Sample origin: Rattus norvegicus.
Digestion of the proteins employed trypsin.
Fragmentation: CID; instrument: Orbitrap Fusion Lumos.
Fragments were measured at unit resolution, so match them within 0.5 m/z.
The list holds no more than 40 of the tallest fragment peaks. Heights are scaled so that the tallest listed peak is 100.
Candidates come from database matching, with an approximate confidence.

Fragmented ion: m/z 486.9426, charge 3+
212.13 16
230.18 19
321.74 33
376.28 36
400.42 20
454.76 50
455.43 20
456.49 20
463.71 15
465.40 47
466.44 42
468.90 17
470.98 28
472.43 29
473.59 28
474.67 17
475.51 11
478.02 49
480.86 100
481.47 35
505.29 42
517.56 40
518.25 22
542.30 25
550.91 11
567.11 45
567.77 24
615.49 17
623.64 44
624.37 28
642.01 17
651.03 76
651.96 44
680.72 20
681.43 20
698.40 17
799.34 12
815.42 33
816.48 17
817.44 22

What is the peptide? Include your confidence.
- (tmt)-VGIC(cam)GTHEK(tmt): fairly high, 95%

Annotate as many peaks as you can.
376.28 → y(1)
468.90 → b(7)-H2O++
478.02 → b(7)++
480.86 → y(6)++
505.29 → y(2)
542.30 → b(8)++
624.37 → y(3)-H2O
698.40 → b(5)-H2O
817.44 → b(6)

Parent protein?
Prostaglandin reductase 2 (Ptgr2, Q5BK81), residues 184 to 192; number of other genes with the same peptide: 1.

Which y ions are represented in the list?
y1, y2 and y6.